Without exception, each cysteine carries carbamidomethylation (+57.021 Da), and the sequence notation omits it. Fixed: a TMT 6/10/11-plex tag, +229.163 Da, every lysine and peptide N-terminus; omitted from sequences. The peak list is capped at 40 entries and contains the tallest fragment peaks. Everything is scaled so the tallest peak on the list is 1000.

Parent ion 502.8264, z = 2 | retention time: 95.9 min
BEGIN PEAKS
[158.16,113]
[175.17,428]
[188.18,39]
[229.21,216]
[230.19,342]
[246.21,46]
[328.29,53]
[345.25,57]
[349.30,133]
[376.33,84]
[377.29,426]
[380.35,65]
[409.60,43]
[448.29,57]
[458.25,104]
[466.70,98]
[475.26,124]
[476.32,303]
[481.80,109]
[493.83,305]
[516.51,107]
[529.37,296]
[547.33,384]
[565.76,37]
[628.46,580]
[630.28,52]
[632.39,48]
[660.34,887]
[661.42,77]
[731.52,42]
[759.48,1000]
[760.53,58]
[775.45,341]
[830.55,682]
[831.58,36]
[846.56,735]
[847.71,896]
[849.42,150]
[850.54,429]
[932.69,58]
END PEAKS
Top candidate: FVALVAR
Confidence in the match: fairly high, 90%
Other contenders: FVAIVAR [very low, 5%]
The I/L forms fit the peaks equally well.
PTMs: only the fixed ones
Chemical formula: C45[13C]4H82N11[15N]O10
Measured neutral mass: 1003.638 Da
Order not fixed by the main ion series: none
Assignments (first sequence): 175.17 y1, 246.21 y2, 345.25 y3, 628.46 y6, 377.29 b1, 476.32 b2, 547.33 b3, 660.34 b4, 759.48 b5, 830.55 b6, 158.16 y1-NH3, 229.21 y2-NH3, 328.29 y3-NH3, 349.30 a1, 448.29 a2, 632.39 a4, 731.52 a5, 458.25 y4 or b2-H2O, 529.37 y5 or b3-H2O, 493.83 parent-H2O^2, 661.42 b4 isotope, 760.53 b5 isotope, 831.58 b6 isotope

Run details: Biological source: Paratrimastix pyriformis. Sample conditions: material: cells; tmt channels: differential centrifugation subcellular fractions (LOPIT). Digestion of the proteins employed trypsin. The spectra come from Orbitrap Fusion, and fragmentation was by CID. Low-resolution MS/MS; allow 0.5 m/z on fragment masses.